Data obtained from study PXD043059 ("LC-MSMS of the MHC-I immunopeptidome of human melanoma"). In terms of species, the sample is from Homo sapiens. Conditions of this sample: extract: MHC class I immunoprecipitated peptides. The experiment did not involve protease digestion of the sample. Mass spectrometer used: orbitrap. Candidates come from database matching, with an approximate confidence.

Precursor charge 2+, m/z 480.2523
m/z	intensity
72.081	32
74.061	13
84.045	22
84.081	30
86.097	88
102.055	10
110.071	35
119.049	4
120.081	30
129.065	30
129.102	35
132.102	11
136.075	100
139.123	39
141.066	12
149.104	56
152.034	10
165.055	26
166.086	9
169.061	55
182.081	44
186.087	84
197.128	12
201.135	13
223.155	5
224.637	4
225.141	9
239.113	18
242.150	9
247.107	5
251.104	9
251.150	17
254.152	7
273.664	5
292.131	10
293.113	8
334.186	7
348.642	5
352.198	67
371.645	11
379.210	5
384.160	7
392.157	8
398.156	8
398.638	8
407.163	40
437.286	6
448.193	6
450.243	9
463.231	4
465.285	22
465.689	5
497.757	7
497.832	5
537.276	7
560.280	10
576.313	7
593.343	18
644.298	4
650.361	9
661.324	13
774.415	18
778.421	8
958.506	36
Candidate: GQITHIQY
Conf.: 99%
PTMs: none
Chemical formula: C43H66N12O13
Share of listed intensity explained: 50%
Bonds covered: 6 of 7
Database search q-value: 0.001
Protein match: Zinc finger protein 335 (ZNF335, Q9H4Z2)
Residues: 1255-1262
Species: Homo sapiens
Order not shown by the fragments: G1-Q2
Assignments:
74.061	imm T
84.045	imm Q-NH3
86.097	imm L/I
110.071	imm H
136.075	imm Y
169.061	b2-NH3
182.081	y1
186.087	b2
292.131	y2-H2O
293.113	y2-NH3
334.186	int. ITH-H2O
352.198	int. ITH
379.210	int. HIQ
465.285	int. ITHI
537.276	b5
560.280	y4
644.298	y5-NH3
650.361	b6
661.324	y5
774.415	y6
778.421	b7